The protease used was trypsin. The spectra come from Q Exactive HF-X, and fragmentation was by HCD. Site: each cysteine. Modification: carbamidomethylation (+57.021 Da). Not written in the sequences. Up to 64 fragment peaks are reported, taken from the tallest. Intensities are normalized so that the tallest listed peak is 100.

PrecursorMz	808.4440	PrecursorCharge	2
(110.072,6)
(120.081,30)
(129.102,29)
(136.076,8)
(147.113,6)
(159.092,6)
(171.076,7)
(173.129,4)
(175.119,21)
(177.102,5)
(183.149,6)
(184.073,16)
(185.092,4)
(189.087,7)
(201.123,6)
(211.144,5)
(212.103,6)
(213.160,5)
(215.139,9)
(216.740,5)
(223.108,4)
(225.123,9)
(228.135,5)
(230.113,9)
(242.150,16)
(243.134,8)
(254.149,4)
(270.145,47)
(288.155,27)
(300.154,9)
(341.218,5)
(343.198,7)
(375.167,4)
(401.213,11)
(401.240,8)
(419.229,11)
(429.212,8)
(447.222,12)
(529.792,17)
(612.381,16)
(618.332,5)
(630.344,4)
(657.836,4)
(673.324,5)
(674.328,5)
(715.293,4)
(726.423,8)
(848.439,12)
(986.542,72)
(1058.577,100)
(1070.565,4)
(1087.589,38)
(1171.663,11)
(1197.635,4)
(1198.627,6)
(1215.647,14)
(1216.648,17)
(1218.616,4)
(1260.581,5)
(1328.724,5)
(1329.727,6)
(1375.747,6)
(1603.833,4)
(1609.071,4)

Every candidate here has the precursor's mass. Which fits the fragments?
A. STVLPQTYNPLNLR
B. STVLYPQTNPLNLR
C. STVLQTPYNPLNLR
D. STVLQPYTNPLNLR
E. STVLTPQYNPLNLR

STVLQTPYNPLNLR, candidate C. Per candidate, the matched b and y ions number 8 for A, 8 for B, 11 for C, 9 for D and 8 for E.

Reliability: 0.99
Identified fragments: 136.076 (Y immonium); 171.076 (b2-H2O); 175.119 (y1); 189.087 (b2); 270.145 (b3-H2O); 288.155 (b3); 341.218 (internal VLQ); 343.198 (internal LQT); 375.167 (internal PYN); 401.240 (b4); 612.381 (y5); 630.344 (b6); 726.423 (y6); 986.542 (y8); 1070.565 (y9-NH3); 1087.589 (y9); 1198.627 (y10-NH3); 1215.647 (y10); 1216.648 (y10+i); 1328.724 (y11); 1329.727 (y11+i)